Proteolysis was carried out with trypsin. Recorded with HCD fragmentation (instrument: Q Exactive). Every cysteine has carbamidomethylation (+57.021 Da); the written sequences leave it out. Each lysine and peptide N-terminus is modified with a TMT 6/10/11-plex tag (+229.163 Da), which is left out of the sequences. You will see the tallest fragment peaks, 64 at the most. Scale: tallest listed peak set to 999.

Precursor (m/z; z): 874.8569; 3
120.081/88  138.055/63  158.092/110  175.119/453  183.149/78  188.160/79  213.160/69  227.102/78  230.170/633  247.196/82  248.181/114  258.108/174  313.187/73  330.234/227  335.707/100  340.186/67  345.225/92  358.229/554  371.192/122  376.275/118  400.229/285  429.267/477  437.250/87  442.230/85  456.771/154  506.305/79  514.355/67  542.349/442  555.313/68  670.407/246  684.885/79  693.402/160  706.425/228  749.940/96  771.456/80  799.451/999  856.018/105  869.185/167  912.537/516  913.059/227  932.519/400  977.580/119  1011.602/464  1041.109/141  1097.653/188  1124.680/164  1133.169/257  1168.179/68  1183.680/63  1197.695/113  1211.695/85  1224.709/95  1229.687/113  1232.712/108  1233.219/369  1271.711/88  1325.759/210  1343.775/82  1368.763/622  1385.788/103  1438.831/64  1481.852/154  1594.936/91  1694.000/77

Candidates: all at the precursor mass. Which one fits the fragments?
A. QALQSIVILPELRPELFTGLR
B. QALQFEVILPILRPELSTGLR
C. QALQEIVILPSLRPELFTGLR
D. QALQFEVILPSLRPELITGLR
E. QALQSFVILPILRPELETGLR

Result: C, QALQEIVILPSLRPELFTGLR. Matched b and y fragment ions: 13 for A, 11 for B, 20 for C, 11 for D and 12 for E.

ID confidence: almost certain, 99%
Interpreted peaks:
799.451 → b5
230.170 → intact tag
1368.763 → y12-NH3
358.229 → b1
912.537 → b6
429.267 → b2
1011.602 → b7
175.119 → y1
542.349 → b3
932.519 → y8
1133.169 → y20²⁺
670.407 → b4
706.425 → y6
330.234 → a1
1097.653 → y19²⁺
258.108 → internal QE
869.185 → precursor-NH3³⁺
1124.680 → b8
693.402 → y12²⁺
1481.852 → y13-NH3
1041.109 → y18²⁺
371.192 → internal LQE
158.092 → y1-NH3
856.018 → y15²⁺
1385.788 → y12
749.940 → y13²⁺
345.225 → y3
1594.936 → y14-NH3
120.081 → imm(F)
1271.711 → y11-NH3
442.230 → internal ALQE
771.456 → a5
684.885 → y12-NH3²⁺
227.102 → internal PE
1694.000 → y15-NH3
313.187 → internal ALQ
213.160 → internal IV
1168.179 → b19²⁺
514.355 → a3
340.186 → internal PEL